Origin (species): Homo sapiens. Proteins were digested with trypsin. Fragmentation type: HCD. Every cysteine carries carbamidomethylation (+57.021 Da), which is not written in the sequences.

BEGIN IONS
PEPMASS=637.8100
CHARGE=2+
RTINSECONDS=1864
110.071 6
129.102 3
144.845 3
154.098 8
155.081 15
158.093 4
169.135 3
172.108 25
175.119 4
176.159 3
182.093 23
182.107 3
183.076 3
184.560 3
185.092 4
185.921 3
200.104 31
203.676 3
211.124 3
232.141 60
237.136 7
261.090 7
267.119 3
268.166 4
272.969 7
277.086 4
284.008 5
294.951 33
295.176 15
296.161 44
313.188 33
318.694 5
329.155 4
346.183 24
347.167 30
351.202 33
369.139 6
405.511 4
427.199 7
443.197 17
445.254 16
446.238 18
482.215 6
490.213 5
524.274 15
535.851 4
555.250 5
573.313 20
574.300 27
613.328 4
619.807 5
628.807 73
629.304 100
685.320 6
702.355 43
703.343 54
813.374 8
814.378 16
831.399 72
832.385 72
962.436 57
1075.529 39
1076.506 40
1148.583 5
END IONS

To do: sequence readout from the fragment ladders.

The precursor, m/z 637.8100 with charge state 2+, has neutral mass 1273.605 Da.

The y ions, taken from the C-terminus, build up from water plus a proton (19.018):
y1 175.119: +156.101 = R
y2 232.141: +57.022 = G
y3 346.183: +114.042 = N
y4 445.254: +99.071 = V
y5 573.313: +128.059 = Q
y6 702.355: +129.042 = E
y7 831.399: +129.044 = E
y8 962.436: +131.037 = M
y9 1075.529: +113.093 = L/I
From the last y ion to the whole peptide (MH+): 199.08 = a gap that could be A + Q

b series | from N-terminus | start H+ (1.007):
b2 200.104: +199.097 = a gap that could be A + Q
b3 313.188: +113.084 = L/I

Putting the steps together: [gap 199.097]LMEEQVNGR. This is not a full sequence. Leu and Ile weigh the same, so both are written L.

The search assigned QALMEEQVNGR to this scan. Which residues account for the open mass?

199.097 = QA (calculated 199.096)
Total: 1273.608 Da calculated, 1273.605 Da from the precursor.

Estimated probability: 99%
Peak identities:
158.093,y1-17
172.108,a2
175.119,y1
182.093,b2-18
183.076,b2-17
200.104,b2
232.141,y2
261.090,internal ME
295.176,b3-18
296.161,b3-17
313.188,b3
329.155,y3-17
346.183,y3
427.199,b4-17
445.254,y4
573.313,y5
628.807,precursor-18^2
629.304,precursor-17^2
702.355,y6
814.378,y7-17
831.399,y7
962.436,y8
1075.529,y9